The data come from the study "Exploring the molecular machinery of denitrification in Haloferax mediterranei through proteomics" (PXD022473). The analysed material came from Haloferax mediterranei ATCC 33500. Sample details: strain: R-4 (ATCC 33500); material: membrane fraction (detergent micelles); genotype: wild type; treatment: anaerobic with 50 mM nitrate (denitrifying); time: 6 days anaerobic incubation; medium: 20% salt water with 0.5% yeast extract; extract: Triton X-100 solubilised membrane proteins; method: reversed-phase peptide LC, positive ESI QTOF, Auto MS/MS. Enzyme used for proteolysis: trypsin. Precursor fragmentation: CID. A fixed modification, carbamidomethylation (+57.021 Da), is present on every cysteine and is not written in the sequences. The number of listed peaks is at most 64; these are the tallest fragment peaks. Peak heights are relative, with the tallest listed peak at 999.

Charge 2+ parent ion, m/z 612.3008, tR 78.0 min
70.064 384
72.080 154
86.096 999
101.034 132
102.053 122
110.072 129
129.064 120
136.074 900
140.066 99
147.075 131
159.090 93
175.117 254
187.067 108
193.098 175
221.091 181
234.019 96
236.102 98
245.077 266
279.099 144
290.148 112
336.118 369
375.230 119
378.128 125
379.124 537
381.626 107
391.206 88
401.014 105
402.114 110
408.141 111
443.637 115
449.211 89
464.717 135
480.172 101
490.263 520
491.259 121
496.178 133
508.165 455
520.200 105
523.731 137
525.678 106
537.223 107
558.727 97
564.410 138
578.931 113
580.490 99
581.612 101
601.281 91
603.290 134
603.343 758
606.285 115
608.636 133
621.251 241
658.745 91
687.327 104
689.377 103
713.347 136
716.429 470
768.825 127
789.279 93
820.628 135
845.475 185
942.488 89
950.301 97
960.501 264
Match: [Carbamyl]-GYDELLDTVR
ID confidence: 0.90
PTMs: carbamylation on the N-terminus | Molecular formula: C52H82N14O20 | Calculated monoisotopic mass: 1222.5830 Da | Precursor mass error: +3.3 ppm | Intensity explained: 56% | Residues the ladder does not order: T8-V9
Peak labels:
ion	m/z
immonium V	72.08
immonium L/I	86.10
b1	101.03
immonium Y	136.07
y1	175.12
a2	236.10
internal DE	245.08
internal YD	279.10
y3	375.23
b3	379.12
internal YDE	408.14
a4	480.17
y4	490.26
b4	508.17
prec-H2O++	603.29
y5	603.34
b5	621.25
y6	716.43
y7	845.48
y8-H2O	942.49
y8	960.50